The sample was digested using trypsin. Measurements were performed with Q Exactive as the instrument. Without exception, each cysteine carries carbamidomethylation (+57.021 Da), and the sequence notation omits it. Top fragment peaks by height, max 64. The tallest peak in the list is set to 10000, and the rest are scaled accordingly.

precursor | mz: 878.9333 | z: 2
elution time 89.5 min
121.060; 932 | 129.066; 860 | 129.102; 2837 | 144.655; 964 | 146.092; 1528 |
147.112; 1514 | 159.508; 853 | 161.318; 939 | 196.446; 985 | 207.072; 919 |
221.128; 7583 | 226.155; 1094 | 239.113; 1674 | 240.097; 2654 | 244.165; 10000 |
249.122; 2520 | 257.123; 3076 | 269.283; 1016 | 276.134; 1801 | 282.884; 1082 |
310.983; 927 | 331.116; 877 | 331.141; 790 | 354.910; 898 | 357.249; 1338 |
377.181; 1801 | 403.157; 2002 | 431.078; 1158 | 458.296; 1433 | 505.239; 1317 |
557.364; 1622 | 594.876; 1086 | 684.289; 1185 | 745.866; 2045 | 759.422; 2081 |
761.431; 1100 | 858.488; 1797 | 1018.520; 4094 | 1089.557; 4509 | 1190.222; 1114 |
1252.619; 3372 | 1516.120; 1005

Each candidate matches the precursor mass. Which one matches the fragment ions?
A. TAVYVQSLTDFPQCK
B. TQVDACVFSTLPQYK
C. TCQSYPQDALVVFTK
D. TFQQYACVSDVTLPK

D = TFQQYACVSDVTLPK. b and y ions matched in the spectrum: 1 for A, 1 for B, 1 for C and 13 for D.

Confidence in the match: almost certain, 99%
Annotated peaks:
y2: 244.165
a2: 221.128
y10: 1089.557
y9: 1018.520
y11: 1252.619
int QQ: 257.123
y1-H2O: 129.102
b2: 249.122
y7: 759.422
y13-H2O(2+): 745.866
int FQ: 276.134
b3: 377.181
y8: 858.488
y5: 557.364
y1: 147.112
y4: 458.296
y3: 357.249
b4: 505.239
y2-H2O: 226.155
int ACV: 331.141